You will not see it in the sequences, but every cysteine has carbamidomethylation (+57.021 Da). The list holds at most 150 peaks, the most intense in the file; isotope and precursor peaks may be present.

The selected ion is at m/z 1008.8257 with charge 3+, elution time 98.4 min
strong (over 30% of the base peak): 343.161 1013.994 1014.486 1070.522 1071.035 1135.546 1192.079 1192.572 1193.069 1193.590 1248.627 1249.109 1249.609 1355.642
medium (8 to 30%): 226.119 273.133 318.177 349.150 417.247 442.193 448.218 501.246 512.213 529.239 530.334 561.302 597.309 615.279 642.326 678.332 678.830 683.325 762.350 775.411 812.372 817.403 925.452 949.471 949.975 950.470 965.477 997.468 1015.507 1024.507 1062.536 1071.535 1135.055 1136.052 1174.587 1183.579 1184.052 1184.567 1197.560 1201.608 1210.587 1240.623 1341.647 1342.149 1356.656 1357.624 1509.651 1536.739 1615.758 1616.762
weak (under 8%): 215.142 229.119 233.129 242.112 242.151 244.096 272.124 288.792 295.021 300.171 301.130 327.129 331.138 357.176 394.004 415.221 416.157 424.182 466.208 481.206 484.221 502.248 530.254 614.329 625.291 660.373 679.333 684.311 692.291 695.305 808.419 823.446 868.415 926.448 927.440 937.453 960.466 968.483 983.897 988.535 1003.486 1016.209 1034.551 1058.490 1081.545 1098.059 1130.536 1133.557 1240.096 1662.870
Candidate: LDNWLNELETYCTRNDIVNMLVGNK
Confidence: 0.99
Modifications: only the fixed ones
Intensity explained: 42%
Protein: Ras-related protein Rab-18 (RAB18, Q9NP72)
Measured neutral mass: 3023.455 Da
Labelled peaks:
- 229.119: b2
- 318.177: y3
- 343.161: b3
- 357.176: LNE internal
- 416.157: DNW internal
- 417.247: y4
- 501.246: a4
- 502.248: a4 isotope
- 512.213: b4-17
- 529.239: b4
- 530.334: y5
- 614.329: a5
- 625.291: b5-17
- 642.326: b5
- 775.411: y7
- 808.419: y14-18(2+)
- 817.403: y14(2+)
- 949.471: y16(2+)
- 949.975: y16(2+) isotope
- 950.470: y16(2+) 2nd isotope
- 1013.994: y17(2+)
- 1070.522: y18(2+)
- 1135.055: y19(2+)
- 1183.579: y20-17(2+)
- 1192.079: y20(2+)
- 1192.572: y20(2+) isotope
- 1193.069: y20(2+) 2nd isotope
- 1210.587: b10-18
- 1240.096: y21-17(2+)
- 1248.627: y21(2+)
- 1341.647: y22(2+)
- 1342.149: y22(2+) isotope
- 1616.762: y14-17

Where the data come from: The sample derives from Homo sapiens. The sample: strain: U2OS; treatment: hydroxyurea; time: 24 h; extract: His10-SUMO-2 conjugate purification (denaturing). The digesting enzyme was trypsin. Ion dissociation was performed by HCD.